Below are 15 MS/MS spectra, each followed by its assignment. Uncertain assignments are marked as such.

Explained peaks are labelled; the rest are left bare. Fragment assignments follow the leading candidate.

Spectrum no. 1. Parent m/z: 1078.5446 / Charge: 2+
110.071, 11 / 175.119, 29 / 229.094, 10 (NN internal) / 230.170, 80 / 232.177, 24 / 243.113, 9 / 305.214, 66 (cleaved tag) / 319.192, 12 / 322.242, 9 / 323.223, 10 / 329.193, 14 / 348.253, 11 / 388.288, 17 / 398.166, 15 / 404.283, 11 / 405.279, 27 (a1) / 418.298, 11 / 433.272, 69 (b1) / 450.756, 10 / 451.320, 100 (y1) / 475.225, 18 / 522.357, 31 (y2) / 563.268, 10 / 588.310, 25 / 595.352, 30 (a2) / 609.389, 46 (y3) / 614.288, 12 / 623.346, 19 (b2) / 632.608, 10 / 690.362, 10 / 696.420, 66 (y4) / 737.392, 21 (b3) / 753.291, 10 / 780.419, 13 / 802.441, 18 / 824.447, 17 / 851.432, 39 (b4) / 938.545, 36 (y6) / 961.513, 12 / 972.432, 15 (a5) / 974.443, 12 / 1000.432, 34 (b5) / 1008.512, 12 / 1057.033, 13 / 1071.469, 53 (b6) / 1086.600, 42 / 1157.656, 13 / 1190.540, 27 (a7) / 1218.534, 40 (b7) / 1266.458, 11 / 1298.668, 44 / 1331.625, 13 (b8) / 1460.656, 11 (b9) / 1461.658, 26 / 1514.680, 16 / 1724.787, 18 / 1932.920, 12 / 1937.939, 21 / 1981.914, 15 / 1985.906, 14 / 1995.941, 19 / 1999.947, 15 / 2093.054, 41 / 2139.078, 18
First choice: [+304.2071]-QW[+3.9949]NNC[+45.9877]AFLESSAK[+304.2071]
Estimated confidence: 0.40
Precursor neutral mass: 2155.075 Da

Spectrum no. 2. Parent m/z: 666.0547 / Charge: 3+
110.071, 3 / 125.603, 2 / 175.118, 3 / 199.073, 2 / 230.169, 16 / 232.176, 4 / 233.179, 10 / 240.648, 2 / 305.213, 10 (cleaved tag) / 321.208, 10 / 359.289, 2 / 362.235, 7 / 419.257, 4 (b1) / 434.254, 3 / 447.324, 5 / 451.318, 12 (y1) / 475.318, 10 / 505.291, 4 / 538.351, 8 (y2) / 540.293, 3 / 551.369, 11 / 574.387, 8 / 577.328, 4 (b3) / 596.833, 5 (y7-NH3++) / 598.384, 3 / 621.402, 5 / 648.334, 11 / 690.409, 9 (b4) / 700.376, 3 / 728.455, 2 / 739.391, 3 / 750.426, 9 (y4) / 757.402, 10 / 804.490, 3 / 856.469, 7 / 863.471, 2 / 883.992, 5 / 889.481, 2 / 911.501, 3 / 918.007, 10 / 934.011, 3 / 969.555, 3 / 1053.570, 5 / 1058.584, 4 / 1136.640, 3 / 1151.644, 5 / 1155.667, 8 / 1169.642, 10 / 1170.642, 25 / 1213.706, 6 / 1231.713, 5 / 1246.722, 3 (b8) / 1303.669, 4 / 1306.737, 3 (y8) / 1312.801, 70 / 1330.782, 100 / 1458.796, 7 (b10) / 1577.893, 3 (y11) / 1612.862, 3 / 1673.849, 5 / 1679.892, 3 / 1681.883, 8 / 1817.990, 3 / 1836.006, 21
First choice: [TMTpro]-NGTLPW[Trp->Kynurenin]LRPDSK[TMTpro]
Estimated confidence: 0.35
Precursor neutral mass: 1995.142 Da

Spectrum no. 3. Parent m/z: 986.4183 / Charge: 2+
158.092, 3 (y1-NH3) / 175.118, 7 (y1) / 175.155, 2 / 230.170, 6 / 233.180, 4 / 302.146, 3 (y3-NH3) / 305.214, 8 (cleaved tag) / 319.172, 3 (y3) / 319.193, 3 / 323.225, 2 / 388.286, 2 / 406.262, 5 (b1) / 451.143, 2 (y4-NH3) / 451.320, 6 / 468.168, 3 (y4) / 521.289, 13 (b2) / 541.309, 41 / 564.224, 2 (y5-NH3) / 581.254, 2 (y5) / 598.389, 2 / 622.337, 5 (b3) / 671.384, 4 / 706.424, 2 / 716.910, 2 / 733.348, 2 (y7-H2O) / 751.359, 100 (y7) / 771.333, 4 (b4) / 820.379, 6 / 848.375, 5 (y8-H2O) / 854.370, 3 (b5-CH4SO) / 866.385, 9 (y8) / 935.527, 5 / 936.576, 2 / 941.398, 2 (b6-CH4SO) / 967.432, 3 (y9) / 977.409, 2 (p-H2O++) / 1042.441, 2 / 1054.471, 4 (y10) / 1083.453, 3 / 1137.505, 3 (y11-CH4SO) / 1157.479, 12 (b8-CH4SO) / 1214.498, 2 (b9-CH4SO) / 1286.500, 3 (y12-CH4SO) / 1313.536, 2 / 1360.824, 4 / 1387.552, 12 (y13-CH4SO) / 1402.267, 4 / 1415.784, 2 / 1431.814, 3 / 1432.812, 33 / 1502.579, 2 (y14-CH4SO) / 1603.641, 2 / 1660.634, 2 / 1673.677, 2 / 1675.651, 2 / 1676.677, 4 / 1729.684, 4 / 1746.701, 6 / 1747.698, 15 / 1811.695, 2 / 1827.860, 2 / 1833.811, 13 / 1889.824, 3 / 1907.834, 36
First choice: [+304.2071]-TDTC[+45.9877]M[+15.9949]STN[+0.9840]GLLC[+45.9877]SGR
Estimated confidence: 0.90
Precursor neutral mass: 1970.822 Da

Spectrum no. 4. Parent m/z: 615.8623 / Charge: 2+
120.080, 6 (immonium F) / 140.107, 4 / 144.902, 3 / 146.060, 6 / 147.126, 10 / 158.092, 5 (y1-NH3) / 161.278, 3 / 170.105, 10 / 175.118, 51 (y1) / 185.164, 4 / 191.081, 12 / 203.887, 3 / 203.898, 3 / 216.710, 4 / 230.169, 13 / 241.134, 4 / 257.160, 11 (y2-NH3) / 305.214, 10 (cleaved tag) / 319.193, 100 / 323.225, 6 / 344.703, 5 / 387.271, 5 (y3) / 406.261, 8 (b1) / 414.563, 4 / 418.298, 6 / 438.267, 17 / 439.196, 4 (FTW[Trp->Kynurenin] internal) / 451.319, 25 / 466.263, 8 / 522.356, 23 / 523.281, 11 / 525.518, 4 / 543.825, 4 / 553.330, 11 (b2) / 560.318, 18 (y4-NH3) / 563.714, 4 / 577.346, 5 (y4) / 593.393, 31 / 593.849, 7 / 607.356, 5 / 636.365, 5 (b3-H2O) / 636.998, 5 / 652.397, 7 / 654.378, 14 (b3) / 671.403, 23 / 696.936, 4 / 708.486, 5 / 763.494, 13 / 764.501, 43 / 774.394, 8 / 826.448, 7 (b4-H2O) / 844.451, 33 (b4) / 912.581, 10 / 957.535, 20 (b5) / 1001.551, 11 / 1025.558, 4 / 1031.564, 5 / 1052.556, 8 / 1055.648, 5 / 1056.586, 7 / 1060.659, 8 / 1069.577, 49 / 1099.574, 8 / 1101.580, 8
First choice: [TMTpro]-TFTW[Trp->Kynurenin]LVR
Estimated confidence: 0.90
Explained intensity: 27%
From protein: Unconventional myosin-Ic (Myo1c, Q9WTI7)
Precursor neutral mass: 1229.710 Da

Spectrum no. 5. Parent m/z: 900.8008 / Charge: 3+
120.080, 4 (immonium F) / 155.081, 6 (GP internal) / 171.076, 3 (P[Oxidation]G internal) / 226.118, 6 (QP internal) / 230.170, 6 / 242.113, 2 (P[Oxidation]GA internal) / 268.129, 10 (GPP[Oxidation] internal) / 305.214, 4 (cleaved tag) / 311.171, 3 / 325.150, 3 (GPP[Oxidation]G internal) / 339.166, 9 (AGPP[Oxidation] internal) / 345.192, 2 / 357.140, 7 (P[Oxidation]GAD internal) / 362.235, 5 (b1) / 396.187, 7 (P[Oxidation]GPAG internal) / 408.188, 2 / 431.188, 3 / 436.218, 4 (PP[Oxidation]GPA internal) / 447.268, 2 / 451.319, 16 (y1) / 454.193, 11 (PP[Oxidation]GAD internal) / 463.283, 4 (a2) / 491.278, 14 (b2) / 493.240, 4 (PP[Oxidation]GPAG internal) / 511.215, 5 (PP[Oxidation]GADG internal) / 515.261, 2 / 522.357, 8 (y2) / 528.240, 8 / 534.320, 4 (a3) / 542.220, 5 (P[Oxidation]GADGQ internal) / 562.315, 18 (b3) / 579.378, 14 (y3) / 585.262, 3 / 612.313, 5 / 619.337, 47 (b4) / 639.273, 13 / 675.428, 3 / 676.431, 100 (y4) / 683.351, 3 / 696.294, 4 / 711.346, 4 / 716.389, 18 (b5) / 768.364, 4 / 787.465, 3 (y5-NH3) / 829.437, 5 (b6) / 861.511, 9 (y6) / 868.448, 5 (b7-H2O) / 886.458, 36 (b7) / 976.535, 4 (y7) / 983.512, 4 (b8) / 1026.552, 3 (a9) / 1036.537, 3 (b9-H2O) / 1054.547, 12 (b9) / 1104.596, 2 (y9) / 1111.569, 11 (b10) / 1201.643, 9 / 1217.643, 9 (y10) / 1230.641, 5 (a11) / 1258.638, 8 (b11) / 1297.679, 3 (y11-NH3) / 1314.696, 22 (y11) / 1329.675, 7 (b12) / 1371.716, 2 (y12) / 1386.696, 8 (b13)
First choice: [TMTpro]-GEAGPP[Oxidation]GPAGFAGPP[Oxidation]GADGQPGAK[TMTpro]
Estimated confidence: 0.70
Precursor neutral mass: 2699.381 Da

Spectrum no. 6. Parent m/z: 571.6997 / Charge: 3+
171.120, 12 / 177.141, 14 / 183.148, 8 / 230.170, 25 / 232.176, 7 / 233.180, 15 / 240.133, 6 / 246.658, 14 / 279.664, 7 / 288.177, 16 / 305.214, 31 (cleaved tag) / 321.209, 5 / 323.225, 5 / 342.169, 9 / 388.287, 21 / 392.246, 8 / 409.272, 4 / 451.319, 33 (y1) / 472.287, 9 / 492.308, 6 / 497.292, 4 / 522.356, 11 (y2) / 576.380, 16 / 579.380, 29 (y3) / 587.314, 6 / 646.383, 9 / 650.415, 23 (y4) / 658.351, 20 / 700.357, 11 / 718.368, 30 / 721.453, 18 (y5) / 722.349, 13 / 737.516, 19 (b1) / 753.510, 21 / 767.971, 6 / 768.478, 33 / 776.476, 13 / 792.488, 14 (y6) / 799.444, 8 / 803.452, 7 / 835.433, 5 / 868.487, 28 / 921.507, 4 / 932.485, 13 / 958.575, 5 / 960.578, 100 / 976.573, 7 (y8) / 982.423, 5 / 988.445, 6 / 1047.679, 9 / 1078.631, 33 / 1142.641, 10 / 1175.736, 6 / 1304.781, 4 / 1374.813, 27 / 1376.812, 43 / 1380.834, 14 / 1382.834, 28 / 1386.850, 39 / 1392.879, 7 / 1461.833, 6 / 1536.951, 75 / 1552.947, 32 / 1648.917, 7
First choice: [TMTpro]-K[TMTpro]P[Oxidation]AAAAGAK[TMTpro]
Estimated confidence: 0.40
Precursor neutral mass: 1712.077 Da

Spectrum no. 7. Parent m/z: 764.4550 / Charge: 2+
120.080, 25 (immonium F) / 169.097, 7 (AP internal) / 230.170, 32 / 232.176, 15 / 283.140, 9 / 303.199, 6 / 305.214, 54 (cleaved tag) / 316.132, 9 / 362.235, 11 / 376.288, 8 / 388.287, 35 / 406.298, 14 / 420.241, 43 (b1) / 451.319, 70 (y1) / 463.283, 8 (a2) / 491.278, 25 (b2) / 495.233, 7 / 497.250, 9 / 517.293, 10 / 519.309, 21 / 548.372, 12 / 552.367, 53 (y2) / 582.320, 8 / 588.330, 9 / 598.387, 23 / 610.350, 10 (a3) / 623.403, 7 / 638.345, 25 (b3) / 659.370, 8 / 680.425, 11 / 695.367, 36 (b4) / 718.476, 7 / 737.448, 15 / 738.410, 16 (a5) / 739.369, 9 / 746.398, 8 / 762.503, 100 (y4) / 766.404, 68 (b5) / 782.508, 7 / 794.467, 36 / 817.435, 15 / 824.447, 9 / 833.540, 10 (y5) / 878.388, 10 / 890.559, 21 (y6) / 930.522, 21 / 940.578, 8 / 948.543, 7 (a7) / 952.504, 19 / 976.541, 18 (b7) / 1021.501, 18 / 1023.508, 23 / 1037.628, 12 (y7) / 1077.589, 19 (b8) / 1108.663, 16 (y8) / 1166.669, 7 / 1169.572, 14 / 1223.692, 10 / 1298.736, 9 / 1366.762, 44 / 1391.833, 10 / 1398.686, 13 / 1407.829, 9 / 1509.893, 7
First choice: [TMTpro]-N[Deamidated]AFGAPLTK[TMTpro]
Estimated confidence: 0.99
Explained intensity: 52%
From protein: Short-chain specific acyl-CoA dehydrogenase, mitochondrial (Acads, Q07417)
Precursor neutral mass: 1526.895 Da

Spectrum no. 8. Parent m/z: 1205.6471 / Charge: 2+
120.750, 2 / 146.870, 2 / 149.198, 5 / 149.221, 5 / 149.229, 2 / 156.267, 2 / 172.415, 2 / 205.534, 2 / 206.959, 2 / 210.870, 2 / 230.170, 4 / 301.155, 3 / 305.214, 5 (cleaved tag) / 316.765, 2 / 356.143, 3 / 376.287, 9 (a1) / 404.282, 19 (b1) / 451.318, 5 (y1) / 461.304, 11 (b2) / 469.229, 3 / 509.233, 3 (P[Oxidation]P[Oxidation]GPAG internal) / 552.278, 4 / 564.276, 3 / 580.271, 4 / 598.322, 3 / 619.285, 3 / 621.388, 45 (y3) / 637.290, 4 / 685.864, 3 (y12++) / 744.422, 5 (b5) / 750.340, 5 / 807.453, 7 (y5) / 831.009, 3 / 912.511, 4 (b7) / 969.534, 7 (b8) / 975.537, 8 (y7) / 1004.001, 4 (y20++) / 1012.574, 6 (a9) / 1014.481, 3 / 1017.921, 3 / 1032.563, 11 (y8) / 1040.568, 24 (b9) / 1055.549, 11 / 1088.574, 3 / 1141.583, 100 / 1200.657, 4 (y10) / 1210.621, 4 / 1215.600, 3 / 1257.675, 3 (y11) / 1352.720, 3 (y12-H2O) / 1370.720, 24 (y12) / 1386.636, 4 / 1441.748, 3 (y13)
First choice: [TMTpro]-VGP[Oxidation]P[Oxidation]GPAGAP[Oxidation]GPAGPAGEP[Oxidation]GK[TMTpro]
Estimated confidence: 0.70
Precursor neutral mass: 2409.280 Da

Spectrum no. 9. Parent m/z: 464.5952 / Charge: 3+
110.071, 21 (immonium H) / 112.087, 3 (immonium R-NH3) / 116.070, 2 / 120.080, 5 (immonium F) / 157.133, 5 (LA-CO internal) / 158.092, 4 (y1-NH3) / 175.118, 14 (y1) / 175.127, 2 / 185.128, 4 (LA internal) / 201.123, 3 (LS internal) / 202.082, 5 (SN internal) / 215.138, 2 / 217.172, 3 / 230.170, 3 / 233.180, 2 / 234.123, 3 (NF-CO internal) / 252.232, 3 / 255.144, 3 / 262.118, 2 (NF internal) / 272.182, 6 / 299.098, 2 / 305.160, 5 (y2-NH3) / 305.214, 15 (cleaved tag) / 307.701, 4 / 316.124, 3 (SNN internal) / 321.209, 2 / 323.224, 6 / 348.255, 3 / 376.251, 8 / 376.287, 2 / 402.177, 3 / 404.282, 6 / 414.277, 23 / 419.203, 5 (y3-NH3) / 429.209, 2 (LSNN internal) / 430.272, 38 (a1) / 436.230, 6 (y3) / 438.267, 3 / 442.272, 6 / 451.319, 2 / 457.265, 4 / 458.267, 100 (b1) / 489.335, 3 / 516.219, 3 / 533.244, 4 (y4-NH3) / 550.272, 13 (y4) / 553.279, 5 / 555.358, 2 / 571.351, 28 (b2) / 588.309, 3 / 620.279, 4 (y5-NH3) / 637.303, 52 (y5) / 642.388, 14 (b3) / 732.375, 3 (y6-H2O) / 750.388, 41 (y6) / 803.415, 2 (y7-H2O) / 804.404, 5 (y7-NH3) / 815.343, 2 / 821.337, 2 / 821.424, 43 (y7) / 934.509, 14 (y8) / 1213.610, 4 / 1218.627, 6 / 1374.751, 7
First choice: [TMTpro]-H[Oxidation]LALSNNFR
Estimated confidence: 0.90
Explained intensity: 77%
From protein: Titin (Ttn, A2ASS6)
Precursor neutral mass: 1390.764 Da

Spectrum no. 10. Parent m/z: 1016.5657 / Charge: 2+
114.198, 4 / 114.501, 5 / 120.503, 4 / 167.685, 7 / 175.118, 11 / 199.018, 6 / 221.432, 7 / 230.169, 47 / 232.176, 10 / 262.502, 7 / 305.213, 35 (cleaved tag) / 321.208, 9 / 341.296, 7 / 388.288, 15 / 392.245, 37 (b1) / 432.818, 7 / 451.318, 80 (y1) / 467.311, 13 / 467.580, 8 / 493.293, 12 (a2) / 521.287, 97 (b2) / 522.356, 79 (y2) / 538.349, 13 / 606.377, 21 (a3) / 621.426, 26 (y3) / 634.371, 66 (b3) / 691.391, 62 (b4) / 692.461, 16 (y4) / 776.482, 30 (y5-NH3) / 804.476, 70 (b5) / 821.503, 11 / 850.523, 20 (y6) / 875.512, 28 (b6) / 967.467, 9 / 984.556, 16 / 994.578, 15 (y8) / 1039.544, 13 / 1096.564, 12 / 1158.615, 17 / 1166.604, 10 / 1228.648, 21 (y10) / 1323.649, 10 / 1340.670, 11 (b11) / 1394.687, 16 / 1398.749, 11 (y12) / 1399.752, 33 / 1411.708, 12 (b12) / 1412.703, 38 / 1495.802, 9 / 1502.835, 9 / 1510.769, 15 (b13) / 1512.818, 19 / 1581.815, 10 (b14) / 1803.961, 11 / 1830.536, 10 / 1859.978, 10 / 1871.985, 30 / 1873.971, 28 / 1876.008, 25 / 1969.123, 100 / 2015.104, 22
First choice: [TMTpro]-SEIGIAM[Dioxidation]GSGTAVAK[TMTpro]
Estimated confidence: 0.90
Explained intensity: 55%
From protein: Sarcoplasmic/endoplasmic reticulum calcium ATPase 2 (Atp2a2, O55143)
Precursor neutral mass: 2031.117 Da

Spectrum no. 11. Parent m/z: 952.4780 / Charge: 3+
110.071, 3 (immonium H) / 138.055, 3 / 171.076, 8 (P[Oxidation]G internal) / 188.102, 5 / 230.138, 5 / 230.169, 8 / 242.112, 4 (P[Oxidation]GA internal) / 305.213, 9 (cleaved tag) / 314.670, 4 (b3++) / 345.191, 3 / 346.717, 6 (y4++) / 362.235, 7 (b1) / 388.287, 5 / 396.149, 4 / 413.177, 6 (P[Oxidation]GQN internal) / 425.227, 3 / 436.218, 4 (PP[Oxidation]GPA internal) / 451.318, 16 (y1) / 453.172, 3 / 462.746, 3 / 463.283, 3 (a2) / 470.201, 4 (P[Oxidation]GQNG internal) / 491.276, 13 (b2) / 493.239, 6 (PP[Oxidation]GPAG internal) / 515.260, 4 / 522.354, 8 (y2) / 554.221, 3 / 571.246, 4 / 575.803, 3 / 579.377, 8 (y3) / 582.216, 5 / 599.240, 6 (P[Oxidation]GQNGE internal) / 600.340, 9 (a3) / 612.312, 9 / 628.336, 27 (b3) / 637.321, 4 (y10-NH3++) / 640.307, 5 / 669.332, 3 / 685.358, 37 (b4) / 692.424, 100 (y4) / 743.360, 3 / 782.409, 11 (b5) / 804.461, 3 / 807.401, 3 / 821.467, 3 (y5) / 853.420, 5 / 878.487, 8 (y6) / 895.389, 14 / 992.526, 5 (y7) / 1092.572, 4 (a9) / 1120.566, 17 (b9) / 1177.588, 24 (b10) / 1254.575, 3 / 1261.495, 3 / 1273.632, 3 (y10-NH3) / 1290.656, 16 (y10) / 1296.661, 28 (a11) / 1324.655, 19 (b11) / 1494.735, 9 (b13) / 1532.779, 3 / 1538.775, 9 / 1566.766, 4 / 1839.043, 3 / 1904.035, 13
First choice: [TMTpro]-GEHGPP[Oxidation]GPAGFP[Oxidation]GAP[Oxidation]GQNGEP[Oxidation]GAK[TMTpro]
Estimated confidence: 0.65
Precursor neutral mass: 2854.412 Da

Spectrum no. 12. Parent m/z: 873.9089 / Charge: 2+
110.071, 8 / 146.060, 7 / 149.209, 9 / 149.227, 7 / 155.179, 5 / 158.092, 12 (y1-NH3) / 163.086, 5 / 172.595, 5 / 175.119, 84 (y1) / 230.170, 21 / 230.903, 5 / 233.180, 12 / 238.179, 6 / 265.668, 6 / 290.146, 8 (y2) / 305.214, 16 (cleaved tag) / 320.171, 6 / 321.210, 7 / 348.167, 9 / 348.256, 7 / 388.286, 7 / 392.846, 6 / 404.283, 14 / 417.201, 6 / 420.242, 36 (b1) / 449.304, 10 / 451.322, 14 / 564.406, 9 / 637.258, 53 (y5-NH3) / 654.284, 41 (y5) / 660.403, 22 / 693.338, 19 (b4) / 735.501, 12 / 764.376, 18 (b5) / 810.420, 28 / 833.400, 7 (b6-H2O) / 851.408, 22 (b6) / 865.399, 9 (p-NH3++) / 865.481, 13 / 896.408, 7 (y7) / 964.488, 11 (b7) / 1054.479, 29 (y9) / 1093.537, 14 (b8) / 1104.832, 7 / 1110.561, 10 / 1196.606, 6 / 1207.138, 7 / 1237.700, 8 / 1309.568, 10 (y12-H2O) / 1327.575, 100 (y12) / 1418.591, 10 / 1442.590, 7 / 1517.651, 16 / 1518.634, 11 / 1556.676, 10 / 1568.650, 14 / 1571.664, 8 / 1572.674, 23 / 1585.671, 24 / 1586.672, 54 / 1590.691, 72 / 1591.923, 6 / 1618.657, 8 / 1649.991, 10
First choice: [TMTpro]-DGSEASLEW[Trp->Kynurenin]SSDR
Estimated confidence: 0.85
Explained intensity: 46%
From protein: Laminin subunit gamma-1 (Lamc1, P02468)
Precursor neutral mass: 1745.803 Da

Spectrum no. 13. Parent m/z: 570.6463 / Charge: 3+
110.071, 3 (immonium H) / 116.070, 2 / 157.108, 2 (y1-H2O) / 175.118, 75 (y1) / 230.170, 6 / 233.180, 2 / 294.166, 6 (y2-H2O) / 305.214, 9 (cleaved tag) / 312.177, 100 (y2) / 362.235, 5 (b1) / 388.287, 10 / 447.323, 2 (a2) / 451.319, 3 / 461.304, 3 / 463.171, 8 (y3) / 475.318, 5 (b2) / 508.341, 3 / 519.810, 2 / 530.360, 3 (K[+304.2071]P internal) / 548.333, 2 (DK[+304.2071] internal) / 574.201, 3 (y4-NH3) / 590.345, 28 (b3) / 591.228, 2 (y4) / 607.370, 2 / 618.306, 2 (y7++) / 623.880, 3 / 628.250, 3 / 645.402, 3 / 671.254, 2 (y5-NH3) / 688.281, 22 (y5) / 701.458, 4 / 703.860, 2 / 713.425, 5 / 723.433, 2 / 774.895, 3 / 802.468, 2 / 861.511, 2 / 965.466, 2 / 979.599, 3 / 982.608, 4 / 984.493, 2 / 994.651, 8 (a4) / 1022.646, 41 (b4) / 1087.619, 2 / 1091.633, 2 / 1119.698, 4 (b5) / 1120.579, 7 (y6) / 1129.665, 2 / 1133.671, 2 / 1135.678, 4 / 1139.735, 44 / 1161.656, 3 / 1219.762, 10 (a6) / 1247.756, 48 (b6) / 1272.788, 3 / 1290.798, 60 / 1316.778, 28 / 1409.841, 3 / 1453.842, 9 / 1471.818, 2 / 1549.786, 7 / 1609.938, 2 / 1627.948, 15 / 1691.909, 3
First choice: [+304.2071]-GIDK[+304.2071]PQC[+47.9847]HR
Estimated confidence: 0.40
Precursor neutral mass: 1708.917 Da

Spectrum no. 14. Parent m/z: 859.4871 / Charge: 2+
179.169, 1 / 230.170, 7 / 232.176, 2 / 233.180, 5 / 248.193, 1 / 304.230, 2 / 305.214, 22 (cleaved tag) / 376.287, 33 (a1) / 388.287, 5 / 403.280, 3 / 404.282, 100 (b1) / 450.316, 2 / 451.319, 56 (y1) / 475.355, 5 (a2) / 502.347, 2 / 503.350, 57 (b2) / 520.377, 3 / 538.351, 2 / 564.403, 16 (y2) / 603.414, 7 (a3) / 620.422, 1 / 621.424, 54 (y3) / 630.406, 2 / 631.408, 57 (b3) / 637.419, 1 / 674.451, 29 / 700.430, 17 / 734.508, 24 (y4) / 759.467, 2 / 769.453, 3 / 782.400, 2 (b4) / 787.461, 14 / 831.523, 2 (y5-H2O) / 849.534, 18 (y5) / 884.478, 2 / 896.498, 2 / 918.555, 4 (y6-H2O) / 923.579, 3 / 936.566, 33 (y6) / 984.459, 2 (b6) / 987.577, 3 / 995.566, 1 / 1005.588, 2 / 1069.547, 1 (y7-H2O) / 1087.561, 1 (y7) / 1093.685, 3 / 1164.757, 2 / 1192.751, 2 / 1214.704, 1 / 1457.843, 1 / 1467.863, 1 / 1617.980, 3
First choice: [+304.2071]-VVQC[+47.9847]SDLGLK[+304.2071]
Estimated confidence: 0.40
Precursor neutral mass: 1716.960 Da

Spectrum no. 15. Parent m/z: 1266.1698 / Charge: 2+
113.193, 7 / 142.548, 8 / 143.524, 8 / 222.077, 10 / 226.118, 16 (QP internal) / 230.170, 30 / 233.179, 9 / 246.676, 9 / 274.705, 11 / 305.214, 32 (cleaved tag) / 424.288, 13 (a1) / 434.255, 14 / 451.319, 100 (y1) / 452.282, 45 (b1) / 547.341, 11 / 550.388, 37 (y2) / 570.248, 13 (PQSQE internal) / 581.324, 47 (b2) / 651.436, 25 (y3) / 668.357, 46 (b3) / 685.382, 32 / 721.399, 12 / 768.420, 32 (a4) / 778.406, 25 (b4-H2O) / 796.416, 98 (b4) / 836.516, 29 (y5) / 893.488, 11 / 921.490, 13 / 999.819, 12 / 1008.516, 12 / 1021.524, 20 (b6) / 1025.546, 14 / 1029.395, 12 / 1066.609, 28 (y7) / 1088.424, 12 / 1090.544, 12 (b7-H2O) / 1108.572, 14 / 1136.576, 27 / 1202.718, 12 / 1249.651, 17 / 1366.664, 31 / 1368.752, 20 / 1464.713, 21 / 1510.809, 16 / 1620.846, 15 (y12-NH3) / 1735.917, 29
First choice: [TMTpro]-FESQPQSQEVTEGQTVK[TMTpro] isolated at M+1
Estimated confidence: 0.99
Explained intensity: 59%
From protein: Myosin light chain kinase, smooth muscle (Mylk, Q6PDN3)
Precursor neutral mass: 2530.325 Da (M+1 peak)

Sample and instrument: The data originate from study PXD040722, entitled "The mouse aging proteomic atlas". The sample comes from Mus musculus. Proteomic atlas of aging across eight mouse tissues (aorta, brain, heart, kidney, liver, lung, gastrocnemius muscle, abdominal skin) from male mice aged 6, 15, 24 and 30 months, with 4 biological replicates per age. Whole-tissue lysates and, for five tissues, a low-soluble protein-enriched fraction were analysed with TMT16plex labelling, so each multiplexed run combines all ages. Digestion: trypsin. The mass spectrometer used for acquisition was Orbitrap Fusion Lumos.